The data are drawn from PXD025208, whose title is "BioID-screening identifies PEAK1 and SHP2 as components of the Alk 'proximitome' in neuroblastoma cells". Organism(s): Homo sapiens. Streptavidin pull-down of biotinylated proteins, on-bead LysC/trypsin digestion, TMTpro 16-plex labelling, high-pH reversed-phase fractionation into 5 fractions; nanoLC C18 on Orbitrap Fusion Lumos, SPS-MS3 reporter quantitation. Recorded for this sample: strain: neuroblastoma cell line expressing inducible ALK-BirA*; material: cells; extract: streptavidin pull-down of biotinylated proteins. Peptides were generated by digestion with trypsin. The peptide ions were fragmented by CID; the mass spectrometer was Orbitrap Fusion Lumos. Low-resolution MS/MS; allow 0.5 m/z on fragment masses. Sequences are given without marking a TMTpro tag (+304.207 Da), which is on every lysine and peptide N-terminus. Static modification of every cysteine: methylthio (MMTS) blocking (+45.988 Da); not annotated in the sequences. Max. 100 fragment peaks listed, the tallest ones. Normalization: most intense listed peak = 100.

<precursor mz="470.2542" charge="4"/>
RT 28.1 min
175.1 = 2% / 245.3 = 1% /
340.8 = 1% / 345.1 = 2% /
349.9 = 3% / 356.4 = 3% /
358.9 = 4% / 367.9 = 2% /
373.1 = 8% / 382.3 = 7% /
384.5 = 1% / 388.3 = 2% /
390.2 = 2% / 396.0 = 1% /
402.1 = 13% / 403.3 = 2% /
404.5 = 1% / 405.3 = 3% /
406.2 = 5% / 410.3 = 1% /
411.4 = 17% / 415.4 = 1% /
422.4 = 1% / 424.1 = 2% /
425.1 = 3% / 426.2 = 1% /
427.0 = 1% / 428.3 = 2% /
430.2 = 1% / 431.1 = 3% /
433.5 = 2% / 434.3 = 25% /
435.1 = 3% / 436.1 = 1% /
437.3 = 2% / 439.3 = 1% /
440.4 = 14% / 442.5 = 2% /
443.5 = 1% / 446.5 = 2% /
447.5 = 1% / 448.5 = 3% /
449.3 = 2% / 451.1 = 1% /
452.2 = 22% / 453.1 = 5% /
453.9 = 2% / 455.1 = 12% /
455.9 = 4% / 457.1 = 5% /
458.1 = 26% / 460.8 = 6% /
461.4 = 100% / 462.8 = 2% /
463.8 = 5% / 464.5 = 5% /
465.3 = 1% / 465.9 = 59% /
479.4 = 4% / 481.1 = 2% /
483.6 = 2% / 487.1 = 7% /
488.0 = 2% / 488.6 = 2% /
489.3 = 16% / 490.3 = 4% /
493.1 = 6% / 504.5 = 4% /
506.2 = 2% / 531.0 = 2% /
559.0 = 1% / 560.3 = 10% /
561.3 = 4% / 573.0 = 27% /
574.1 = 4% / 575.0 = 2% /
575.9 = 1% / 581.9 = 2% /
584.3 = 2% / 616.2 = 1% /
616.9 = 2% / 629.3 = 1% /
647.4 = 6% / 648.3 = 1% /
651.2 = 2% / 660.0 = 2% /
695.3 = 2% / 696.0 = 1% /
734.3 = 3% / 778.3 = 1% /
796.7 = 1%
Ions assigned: 465.9 parent-H2O^4 | 573.0 b7^2 | 411.4 b8^3 | 489.3 y5 | 440.4 b9^3 or a1 | 402.1 y4 | 560.3 y6 | 647.4 y7 | 490.3 y5 iso1 | 561.3 y6 iso1 | 734.3 y8 | 367.9 y8^2 | 345.1 y3 | 403.3 y4 iso1 | 648.3 y7 iso1
First choice: YSRPQAHSSASGGIR - 99%
Mods: only the fixed ones | Elemental formula: C73[13C]7H129N25[15N]2O25 | Calculated monoisotopic mass: 1876.9828 Da | Bond coverage: 6 of 14 | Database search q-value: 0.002 | Protein: Calmodulin-regulated spectrin-associated protein 2 (CAMSAP2, Q08AD1) | Precursor neutral mass: 1876.988 Da | Stretches of unproven order: Y1-H7, G13-R15